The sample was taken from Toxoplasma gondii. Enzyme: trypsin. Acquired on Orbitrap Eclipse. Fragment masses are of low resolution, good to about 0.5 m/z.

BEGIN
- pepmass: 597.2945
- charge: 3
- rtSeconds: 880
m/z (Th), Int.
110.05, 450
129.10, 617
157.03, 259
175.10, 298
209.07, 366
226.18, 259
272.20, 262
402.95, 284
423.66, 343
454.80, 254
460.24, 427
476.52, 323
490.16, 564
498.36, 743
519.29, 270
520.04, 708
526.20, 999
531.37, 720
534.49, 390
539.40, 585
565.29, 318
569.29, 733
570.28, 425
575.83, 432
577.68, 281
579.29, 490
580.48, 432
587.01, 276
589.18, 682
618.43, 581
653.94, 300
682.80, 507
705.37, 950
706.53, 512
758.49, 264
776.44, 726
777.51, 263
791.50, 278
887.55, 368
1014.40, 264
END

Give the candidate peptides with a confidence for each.
#1 LLHSNSTSSSASSASTPR, secure

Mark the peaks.
705.37 y7 | 776.44 y8 | 531.37 y5 | 618.43 y6 | 706.53 y7 iso1 | 110.05 immonium H | 460.24 y4 | 534.49 b11-H2O++ | 565.29 b5 | 175.10 y1 | 577.68 b12-H2O++ | 587.01 b12++ | 519.29 y11++ | 758.49 y8-H2O | 1014.40 b10 | 777.51 y8 iso1 | 272.20 y2 | 226.18 b4++